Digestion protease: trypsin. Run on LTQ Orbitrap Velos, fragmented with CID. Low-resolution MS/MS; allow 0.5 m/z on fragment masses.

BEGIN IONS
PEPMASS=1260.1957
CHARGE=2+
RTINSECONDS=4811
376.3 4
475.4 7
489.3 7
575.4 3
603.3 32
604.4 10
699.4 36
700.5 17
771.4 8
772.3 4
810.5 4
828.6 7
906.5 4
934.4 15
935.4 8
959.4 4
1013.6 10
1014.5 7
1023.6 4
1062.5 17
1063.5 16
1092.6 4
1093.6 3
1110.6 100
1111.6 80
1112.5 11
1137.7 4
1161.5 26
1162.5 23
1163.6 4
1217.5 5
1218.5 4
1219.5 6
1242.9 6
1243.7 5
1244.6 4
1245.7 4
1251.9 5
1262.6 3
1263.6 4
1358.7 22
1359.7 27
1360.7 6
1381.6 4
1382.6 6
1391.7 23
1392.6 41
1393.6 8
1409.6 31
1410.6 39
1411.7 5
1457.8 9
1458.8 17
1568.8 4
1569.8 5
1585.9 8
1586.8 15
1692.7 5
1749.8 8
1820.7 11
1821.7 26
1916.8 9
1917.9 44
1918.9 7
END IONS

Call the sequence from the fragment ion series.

Precursor (2+) at m/z 1260.1957: neutral mass 2518.377 Da.

y-ion series, C-terminus onward, starting at 19.018 (water plus a proton):
y1 376.3: +357.3 = K(+229.16)
y2 489.3: +113.0 = L/I
y4 699.4: +210.1 = maybe L/I + P; order not shown
y5 828.6: +129.2 = E
y7 1013.6: +185.0 = maybe A + N, or G + Q; order not shown
y8 1110.6: +97.0 = P
y10 1358.7: +248.1 = maybe F + T, or M(+15.99) + T; order not shown
y11 1457.8: +99.1 = V
y12 1585.9: +128.1 = Q
y 1916.8: +330.9 = an unread stretch
MH+ exceeds the last y ion by 602.6, corresponding to an unread stretch

Take a proton (1.007) as the start and read the b series from the N-terminus:
b2 475.4: +474.4 = maybe M + N, after taking off the terminal +229.16; order not shown
b3 603.3: +127.9 = Q
b5 771.4: +168.1 = maybe A + P; order not shown
b6 934.4: +163.0 = Y
b7 1062.5: +128.1 = Q
b8 1161.5: +99.0 = V
b9 1262.6: +101.1 = T
b10 1409.6: +147.0 = F
b 1820.7: +411.1 = an unread stretch
b 1917.9: +97.2 = P
Beyond the last b ion, up to the whole peptide (MH+, less water): 583.5 = an unread stretch

Across the two ladders, b 1917.9 to the complement of y 489.3: 113.2 = L/I

What the steps support is [474.4 Da]Q[168.1 Da]YQVTFP[185.0 Da]EPLLK(+229.16); they leave the rest open. Any L could be I.

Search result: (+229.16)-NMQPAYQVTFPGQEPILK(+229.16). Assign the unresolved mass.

(+229.16)-NM accounts for the 474.4 gap (calc. 474.246).
PA accounts for the 168.1 gap (calc. 168.090).
GQ accounts for the 185.0 gap (calc. 185.080).
The peptide's calculated mass is 2518.366 Da.

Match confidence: high
Identified fragments: 1110.6 -> y8 | 1111.6 -> y8 M+1 | 1917.9 -> b15 | 1392.6 -> b10-NH3 | 699.4 -> y4 | 603.3 -> b3 | 1409.6 -> b10 | 1161.5 -> b8 | 1391.7 -> b10-H2O | 1162.5 -> b8 M+1 | 1358.7 -> y10 | 700.5 -> y4 M+1 | 1062.5 -> b7 | 934.4 -> b6 | 1820.7 -> b14 | 1013.6 -> y7 | 604.4 -> b3 M+1 | 1916.8 -> y15 | 1457.8 -> y11 | 771.4 -> b5 | 1585.9 -> y12 | 935.4 -> b6 M+1 | 1393.6 -> b10-NH3 M+1 | 828.6 -> y5 | 1918.9 -> b15 M+1 | 475.4 -> b2 | 489.3 -> y2 | 1014.5 -> y7 M+1 | 1569.8 -> y12-NH3 M+1 | 1381.6 -> a10 | 1568.8 -> y12-NH3 | 906.5 -> a6 | 1092.6 -> y8-H2O | 810.5 -> y5-H2O | 376.3 -> y1 | 772.3 -> b5 M+1 | 575.4 -> a3 | 1262.6 -> b9